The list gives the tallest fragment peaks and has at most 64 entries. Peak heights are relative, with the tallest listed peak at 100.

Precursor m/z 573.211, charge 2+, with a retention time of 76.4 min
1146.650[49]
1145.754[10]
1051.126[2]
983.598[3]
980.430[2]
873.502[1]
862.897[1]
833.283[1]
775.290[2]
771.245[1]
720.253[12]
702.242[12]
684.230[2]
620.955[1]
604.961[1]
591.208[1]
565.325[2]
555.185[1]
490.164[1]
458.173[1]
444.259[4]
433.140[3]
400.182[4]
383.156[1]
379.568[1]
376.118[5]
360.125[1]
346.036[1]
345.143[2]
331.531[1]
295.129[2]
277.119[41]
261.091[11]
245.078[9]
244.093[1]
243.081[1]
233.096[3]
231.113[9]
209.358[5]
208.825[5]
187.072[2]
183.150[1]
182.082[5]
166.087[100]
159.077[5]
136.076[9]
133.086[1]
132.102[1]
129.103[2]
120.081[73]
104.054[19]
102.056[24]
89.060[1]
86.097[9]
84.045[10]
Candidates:
1. TGEGMDEMEF, probability 0.99
Modified residues: none | Theoretical neutral mass: 1144.4053 Da | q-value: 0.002 | Measured neutral mass: 1144.407 Da | Residues the ladder does not order: T1-G2, E3-G4, M5-D6
Peak identities:
84.05,imm E-H2O
102.06,imm E
104.05,imm M
120.08,imm F
159.08,b2
166.09,y1
187.07,int(GE)
233.10,int(EM-CO)
243.08,int(EM-H2O)
244.09,int(GEG)
245.08,int(DE)
261.09,int(EM)
277.12,y2-H2O
295.13,y2
345.14,b4
376.12,int(MDE)
433.14,int(EGMD)
458.17,b5-H2O
591.21,b6
702.24,b7-H2O
720.25,b7
833.28,b8-H2O

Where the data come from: The sample was sourced from Homo sapiens. The workflow contained no protease digestion step. MS/MS acquired on orbitrap.